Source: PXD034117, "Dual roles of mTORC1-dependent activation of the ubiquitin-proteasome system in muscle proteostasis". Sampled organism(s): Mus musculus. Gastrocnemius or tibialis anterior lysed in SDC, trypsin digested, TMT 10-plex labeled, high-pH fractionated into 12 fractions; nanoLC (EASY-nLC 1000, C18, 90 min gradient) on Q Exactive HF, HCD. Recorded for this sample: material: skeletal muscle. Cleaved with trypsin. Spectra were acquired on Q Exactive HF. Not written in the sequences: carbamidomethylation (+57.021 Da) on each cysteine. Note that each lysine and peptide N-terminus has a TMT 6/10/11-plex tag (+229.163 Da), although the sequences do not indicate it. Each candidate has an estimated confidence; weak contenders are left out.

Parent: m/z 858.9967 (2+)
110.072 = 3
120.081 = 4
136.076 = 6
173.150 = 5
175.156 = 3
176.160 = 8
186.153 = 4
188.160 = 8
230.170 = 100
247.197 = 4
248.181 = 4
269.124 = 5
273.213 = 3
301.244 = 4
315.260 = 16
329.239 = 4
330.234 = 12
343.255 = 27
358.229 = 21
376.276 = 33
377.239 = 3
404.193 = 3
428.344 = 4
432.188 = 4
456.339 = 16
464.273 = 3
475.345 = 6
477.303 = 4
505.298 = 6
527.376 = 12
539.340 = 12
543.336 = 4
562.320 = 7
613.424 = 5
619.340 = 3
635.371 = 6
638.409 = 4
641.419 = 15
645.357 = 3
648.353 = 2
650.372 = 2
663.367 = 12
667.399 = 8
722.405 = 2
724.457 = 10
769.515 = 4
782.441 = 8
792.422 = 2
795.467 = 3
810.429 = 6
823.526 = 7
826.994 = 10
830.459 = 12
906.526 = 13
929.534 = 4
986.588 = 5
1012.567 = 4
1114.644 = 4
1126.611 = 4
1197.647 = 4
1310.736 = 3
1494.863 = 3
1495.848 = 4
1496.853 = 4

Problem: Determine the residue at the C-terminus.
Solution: It is lysine (K).

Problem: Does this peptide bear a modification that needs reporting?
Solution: Yes, the peptide bears oxidation on M5.

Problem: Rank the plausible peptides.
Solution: LLANM(ox)VYQYK
ID confidence: 99%

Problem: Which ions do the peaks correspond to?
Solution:
y1 376.276
y2 539.340
y3 667.399
y4 830.459
y5 929.534
b1 343.255
b2 456.339
b3 527.376
b4 641.419
y3-NH3 650.372
y6-CH4SO 1012.567
y7-CH4SO 1126.611
y8-CH4SO 1197.647
y9-CH4SO 1310.736
b5-CH4SO 724.457
b6-CH4SO 823.526
b7-CH4SO 986.588
b8-CH4SO 1114.644
a1 315.260
a2 428.344
a4 613.424
precursor-CH4SO²⁺ 826.994
imm. Y 136.076
cleaved tag 230.170